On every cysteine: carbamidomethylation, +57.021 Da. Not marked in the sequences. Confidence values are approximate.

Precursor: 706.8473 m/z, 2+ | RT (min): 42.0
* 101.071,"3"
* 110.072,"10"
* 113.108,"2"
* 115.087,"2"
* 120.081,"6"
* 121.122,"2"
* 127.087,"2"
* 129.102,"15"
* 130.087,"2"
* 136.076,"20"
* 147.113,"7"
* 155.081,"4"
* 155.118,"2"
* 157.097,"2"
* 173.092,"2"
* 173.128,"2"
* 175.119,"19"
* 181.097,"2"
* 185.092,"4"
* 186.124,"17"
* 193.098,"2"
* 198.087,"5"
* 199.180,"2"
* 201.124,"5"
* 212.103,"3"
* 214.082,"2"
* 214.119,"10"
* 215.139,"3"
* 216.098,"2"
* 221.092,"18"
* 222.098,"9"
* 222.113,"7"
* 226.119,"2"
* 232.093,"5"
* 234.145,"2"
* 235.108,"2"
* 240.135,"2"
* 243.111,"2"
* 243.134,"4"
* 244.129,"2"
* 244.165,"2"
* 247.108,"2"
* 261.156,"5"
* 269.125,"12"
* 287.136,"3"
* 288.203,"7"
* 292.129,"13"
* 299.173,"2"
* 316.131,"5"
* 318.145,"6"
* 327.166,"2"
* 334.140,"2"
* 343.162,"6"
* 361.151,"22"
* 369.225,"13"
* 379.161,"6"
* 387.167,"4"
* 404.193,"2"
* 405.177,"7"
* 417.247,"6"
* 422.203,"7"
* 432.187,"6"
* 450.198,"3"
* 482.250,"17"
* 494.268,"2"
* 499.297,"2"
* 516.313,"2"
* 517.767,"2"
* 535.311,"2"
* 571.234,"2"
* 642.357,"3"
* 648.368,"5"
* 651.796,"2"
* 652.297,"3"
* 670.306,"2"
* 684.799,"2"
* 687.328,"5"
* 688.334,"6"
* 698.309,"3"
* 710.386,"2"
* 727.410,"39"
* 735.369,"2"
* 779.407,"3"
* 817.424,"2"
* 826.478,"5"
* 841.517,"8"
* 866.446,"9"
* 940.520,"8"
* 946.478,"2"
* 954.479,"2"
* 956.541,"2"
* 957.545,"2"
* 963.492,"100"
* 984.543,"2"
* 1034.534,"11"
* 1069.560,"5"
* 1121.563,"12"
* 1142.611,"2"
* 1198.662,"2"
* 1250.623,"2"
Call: YGASAPSMTSATLR, probability 99%
Formula: C59H97N17O21S | Precursor error: +2.5 ppm | Share of listed intensity explained: 51% | Cleavages seen: 9 of 13 | Protein: Aldo-keto reductase family 7 member A3 (AKR7A3, O95154) | Protein's organism: Homo sapiens
Fragment matches:
m/z 175.119: y1
m/z 288.203: y2
m/z 648.368: y6
m/z 779.407: y7
m/z 866.446: y8
m/z 963.492: y9
m/z 482.250: y9²⁺
m/z 1034.534: y10
m/z 517.767: y10²⁺
m/z 1121.563: y11
m/z 221.092: b2
m/z 292.129: b3
m/z 379.161: b4
m/z 450.198: b5
m/z 361.151: b4-H2O
m/z 432.187: b5-H2O
m/z 193.098: a2
m/z 422.203: a5
m/z 155.081: int AT-H2O
m/z 157.097: int PS-CO
m/z 173.092: int AT
m/z 185.092: int PS
m/z 198.087: int GAS-H2O
m/z 215.139: int TL
m/z 216.098: int GAS
m/z 287.136: int GASA
m/z 316.131: int PSM
m/z 327.166: int ASAP
m/z 343.162: int SAPS
m/z 387.167: int APSM
m/z 136.076: Y immonium

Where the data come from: Derived from Homo sapiens. Sample conditions: material: kidney tissue; method: LC-MS/MS, Q Exactive HF. Fragmentation by HCD.